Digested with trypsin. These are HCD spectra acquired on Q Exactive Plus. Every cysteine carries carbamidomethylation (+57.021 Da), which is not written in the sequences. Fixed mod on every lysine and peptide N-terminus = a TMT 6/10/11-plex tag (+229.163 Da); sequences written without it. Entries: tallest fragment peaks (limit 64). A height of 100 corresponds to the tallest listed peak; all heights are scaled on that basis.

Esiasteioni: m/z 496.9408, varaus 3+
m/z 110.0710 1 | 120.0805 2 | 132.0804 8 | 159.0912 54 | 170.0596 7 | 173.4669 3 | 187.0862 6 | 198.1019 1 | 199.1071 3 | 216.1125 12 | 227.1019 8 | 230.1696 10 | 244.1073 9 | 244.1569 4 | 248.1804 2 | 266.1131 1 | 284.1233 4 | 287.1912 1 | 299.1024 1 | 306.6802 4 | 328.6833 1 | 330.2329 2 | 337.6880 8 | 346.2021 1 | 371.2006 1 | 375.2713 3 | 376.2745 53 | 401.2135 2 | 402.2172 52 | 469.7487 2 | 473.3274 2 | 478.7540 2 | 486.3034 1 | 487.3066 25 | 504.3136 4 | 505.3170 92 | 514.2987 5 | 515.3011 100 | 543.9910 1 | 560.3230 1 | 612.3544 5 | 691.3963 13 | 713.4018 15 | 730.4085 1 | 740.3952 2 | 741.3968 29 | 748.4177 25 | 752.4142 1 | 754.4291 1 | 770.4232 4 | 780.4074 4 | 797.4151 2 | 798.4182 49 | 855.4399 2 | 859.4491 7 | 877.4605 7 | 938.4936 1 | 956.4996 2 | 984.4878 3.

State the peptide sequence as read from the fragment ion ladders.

Precursor at m/z 496.9408 and 3+, hence neutral mass 1487.801 Da.

We read the y series from the C-terminus, starting from water plus a proton (19.018):
y1 376.2745: +357.2567 = K(+229.16)
y2 505.3170: +129.0425 = E
y3 691.3963: +186.0793 = W
y4 748.4177: +57.0214 = G
y5 877.4605: +129.0428 = E
Mass difference, last y ion to MH+: 611.35 = a stretch of undetermined residues

In the b series, reading runs from the N-terminus and begins at a proton (1.007):
b1 287.1912: +286.1839 = G with the terminal +229.16
b2 402.2172: +115.0260 = D
b3 515.3011: +113.0839 = L/I
b4 612.3544: +97.0533 = P
b5 741.3968: +129.0424 = E
b6 798.4182: +57.0214 = G
b7 984.4878: +186.0696 = W
MH+ minus water minus the last b ion: 486.31 = a gap that fits E + K(+229.16) (order open)

It matches GDLPEGWEK, which is 1487.803 Da by calculation. The ladders do not distinguish L from I.

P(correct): 99%
Ion assignments:
  515.3011 b3
  505.3170 y2
  159.0912 imm W
  376.2745 y1
  402.2172 b2
  798.4182 b6
  741.3968 b5
  748.4177 y4
  487.3066 a3
  713.4018 a5
  691.3963 y3
  216.1125 internal-GW-CO
  230.1696 intact tag
  244.1073 internal-GW
  227.1019 internal-PE
  337.6880 y3-NH3^2
  877.4605 y5
  859.4491 y5-H2O
  612.3544 b4
  780.4074 b6-H2O
  244.1569 y2-H2O^2
  770.4232 a6
  284.1233 internal-PEG
  199.1071 internal-PE-CO
  984.4878 b7
  956.4996 y6-H2O
  478.7540 y6-H2O^2
  287.1912 b1
  730.4085 y4-H2O
  266.1131 internal-PEG-H2O
  346.2021 y3^2